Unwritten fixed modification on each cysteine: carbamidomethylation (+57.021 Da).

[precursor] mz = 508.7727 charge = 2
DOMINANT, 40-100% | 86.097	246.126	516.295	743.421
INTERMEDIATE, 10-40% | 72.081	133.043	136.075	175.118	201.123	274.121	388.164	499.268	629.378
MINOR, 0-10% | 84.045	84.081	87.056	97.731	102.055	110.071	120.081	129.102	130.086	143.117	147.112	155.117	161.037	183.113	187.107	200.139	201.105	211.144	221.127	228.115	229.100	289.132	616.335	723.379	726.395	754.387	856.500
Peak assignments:
175.118  y1+
516.295  y4+
629.378  y5+
743.421  y6+
856.500  y7+
274.121  b2+
388.164  b3+
289.132  y2-NH3+
499.268  y4-NH3+
726.395  y6-NH3+
133.043  a1+
246.126  a2+
211.144  internal-IP
86.097  L/I immonium
87.056  N immonium
Match: CINIPLMR
Probability: 99%
Chemical formula: C43H77N13O11S2
Calculated mass: 1015.5307 Da
Bonds covered: 5 of 7
Precursor neutral mass: 1015.531 Da
Order not fixed by the main ion series: P5-M7

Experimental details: The sample derives from Mus musculus. Sample details: material: whole brain; genotype: wild type (Grb2 fl/fl control). Protease: trypsin. Run on Q Exactive Plus, fragmented with HCD.